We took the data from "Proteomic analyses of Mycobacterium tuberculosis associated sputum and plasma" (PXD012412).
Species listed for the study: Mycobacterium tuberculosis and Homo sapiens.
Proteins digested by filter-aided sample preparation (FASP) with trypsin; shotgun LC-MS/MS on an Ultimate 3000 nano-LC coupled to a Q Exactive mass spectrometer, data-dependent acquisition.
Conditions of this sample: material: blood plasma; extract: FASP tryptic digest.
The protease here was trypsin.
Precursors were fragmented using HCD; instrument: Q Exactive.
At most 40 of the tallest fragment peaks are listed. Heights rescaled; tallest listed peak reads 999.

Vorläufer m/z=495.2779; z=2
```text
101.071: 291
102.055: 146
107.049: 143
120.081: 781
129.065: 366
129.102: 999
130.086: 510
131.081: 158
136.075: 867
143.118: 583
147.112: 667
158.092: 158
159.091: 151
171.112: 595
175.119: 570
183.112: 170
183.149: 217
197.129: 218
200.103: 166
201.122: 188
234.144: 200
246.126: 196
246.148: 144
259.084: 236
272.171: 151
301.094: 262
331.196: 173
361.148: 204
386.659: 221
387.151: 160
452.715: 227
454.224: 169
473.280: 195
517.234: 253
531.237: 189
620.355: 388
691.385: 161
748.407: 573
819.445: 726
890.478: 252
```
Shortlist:
  VAAGAFQGLR: confident
Mods: none; Molecular formula: C44H72N14O12; Precursor mass error: -4.2 ppm; Matched intensity: 42%; Protein match: Leucine-rich alpha-2-glycoprotein (LRG1, P02750); Organism: Homo sapiens; Order not shown by the fragments: Q7-L9
Fragment matches: immonium Q = 101.071, immonium F = 120.081, a(2) = 143.118, y(1)-NH3 = 158.092, b(2) = 171.112, y(1) = 175.119, int AAG = 200.103, y(4) = 473.280, y(5) = 620.355, y(6) = 691.385, y(7) = 748.407, y(8) = 819.445, y(9) = 890.478